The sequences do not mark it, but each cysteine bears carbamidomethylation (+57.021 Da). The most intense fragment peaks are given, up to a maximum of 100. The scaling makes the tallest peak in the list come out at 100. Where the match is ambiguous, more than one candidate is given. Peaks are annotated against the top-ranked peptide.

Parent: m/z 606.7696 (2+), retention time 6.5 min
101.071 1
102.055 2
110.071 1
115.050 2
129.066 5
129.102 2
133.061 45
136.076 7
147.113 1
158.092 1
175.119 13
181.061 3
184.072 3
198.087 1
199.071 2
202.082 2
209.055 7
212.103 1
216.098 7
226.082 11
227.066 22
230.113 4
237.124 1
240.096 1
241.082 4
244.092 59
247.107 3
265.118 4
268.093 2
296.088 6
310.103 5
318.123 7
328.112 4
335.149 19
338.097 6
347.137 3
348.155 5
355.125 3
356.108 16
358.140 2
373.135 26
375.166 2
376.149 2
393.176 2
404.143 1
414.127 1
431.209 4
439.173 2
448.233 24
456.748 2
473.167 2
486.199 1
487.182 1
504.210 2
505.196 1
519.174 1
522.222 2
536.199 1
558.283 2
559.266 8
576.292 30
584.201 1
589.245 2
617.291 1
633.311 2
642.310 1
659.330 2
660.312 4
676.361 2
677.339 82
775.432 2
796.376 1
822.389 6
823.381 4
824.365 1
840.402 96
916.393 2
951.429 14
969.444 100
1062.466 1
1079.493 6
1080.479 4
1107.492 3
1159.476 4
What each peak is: 101.071 Imm-Q | 102.055 Imm-E | 136.076 Imm-Y | 158.092 y1-NH3 | 175.119 y1 | 212.103 int(TQ-H2O) | 216.098 a2 | 226.082 b2-H2O | 227.066 b2-NH3 | 230.113 int(TQ) | 237.124 int(YT-CO) | 244.092 b2 | 247.107 int(YT-H2O) | 265.118 int(YT) | 318.123 y2-NH3 | 335.149 y2 | 355.125 b3-H2O | 356.108 b3-NH3 | 373.135 b3 | 375.166 int(YTQ-H2O) | 393.176 int(YTQ) | 431.209 y3-NH3 | 448.233 y3 | 519.174 b4-NH3 | 522.222 int(QEYT) | 536.199 b4 | 558.283 y4-H2O | 559.266 y4-NH3 | 576.292 y4 | 659.330 y5-H2O | 660.312 y5-NH3 | 677.339 y5 | 822.389 y6-H2O | 823.381 y6-NH3 | 840.402 y6 | 951.429 y7-H2O | 969.444 y7 | 1079.493 y8-H2O | 1080.479 y8-NH3
Match: DQEYTQLCR (70%); else DQEYTQICR (25%)
I/L variants: identical fragment masses.
Neutral mass: 1211.525 Da

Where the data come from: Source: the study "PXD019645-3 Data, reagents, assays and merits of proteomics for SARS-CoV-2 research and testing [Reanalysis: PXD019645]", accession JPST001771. Sample conditions: material: cells. Digestion: trypsin. Mass spectrometer used: Orbitrap Fusion Lumos.